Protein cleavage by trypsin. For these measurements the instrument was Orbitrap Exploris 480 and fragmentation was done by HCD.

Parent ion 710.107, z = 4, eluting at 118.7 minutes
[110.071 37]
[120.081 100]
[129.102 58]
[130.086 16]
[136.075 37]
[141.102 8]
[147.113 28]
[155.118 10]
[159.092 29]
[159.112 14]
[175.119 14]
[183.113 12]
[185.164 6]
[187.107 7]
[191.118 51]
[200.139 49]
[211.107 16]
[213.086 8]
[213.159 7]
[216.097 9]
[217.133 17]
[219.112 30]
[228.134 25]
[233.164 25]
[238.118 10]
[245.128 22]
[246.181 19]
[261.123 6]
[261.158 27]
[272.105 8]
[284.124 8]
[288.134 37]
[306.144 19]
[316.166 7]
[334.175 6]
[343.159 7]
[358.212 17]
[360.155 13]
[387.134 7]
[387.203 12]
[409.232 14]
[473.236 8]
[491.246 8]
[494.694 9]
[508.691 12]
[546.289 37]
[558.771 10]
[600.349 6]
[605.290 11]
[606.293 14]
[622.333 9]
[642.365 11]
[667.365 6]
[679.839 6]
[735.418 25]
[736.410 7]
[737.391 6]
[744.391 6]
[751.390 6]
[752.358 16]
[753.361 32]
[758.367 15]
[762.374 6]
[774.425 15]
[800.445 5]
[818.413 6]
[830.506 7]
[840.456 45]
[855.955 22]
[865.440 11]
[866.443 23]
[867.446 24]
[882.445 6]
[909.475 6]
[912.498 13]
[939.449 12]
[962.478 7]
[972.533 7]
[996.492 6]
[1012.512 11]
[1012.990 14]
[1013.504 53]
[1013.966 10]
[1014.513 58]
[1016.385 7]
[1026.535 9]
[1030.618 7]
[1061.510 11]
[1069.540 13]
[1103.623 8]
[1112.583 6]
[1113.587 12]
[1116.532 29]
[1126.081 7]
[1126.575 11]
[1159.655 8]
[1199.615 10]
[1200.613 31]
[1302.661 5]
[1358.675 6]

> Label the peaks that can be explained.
{"y1": 175.119, "y3": 409.232, "y4": 546.289, "y6": 758.367, "y10": 1116.532, "y10^2+": 558.771, "y13": 1358.675, "y13^2+": 679.839, "y17^2+": 939.449, "y18^2+": 1012.990, "y19^2+": 1069.540, "y20^2+": 1126.081, "y21^2+": 1199.615, "b2": 228.134, "b3": 343.159, "b2-NH3": 211.107, "a2": 200.139, "int. PFL": 358.212, "int. DPF": 360.155, "imm H": 110.071, "imm F": 120.081, "y20^2+ isotope": 1126.575}

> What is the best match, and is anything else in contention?
NLDPFLLFDEFKGGKPGGFPDHPHR
ID confidence: very high, 99%
Another precursor seems to contribute: AFSVFLFNTENK (2+), giving y1 147.113, b2 219.112, y2 261.158, b3 306.144, y4 491.246, y5 605.290, y6 752.358, y7 865.440, y8 1012.512